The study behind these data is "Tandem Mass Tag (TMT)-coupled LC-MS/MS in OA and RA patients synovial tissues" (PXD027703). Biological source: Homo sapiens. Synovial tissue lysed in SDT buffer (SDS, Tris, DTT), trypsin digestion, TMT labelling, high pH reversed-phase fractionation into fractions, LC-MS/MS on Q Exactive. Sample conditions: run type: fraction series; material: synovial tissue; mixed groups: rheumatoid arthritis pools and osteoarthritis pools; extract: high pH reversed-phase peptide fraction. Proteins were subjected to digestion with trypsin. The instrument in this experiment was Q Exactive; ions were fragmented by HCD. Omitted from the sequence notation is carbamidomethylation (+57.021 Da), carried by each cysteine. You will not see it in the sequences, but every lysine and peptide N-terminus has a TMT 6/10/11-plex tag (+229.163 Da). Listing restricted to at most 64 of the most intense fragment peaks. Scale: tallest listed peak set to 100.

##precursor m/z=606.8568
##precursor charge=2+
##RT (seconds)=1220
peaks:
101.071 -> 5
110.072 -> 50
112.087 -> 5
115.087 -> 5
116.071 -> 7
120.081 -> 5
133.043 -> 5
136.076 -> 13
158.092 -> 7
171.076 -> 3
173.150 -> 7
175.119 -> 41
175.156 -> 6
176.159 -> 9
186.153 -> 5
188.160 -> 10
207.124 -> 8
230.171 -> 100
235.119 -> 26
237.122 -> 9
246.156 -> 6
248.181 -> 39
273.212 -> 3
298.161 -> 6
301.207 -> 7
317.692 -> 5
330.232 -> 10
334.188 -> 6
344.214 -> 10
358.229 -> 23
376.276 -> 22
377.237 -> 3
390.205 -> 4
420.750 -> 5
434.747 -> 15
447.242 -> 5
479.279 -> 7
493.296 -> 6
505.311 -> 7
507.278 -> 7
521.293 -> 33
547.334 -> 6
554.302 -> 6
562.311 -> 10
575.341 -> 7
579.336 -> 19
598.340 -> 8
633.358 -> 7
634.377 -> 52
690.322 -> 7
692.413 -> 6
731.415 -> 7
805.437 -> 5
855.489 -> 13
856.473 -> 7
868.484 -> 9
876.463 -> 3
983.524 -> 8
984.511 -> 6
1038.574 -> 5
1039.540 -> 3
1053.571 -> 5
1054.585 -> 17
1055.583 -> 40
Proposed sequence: QYLPHVAR
Reliability: confident
PTMs: only the fixed ones | Elemental formula: C53[13C]4H90N15[15N]O13 | Theoretical neutral mass: 1211.6978 Da | Bonds covered: 6 of 7 | Protein's organism: Homo sapiens | Measured neutral mass: 1211.699 Da | Order not fixed by the main ion series: P4-H5
Peak annotations: 230.171 [intact tag]; 634.377 [b3]; 110.072 [imm. H]; 175.119 [y1]; 521.293 [b2]; 235.119 [PH internal]; 358.229 [b1]; 579.336 [y5]; 434.747 [b5++]; 855.489 [y7]; 136.076 [imm. Y]; 562.311 [y5-NH3]; 330.232 [a1]; 868.484 [b5]; 598.340 [prec-NH3++]; 207.124 [PH-CO internal]; 158.092 [y1-NH3]; 493.296 [a2]; 334.188 [PHV internal]; 246.156 [y2]; 692.413 [y6]; 101.071 [imm. Q]; 112.087 [imm. R-NH3]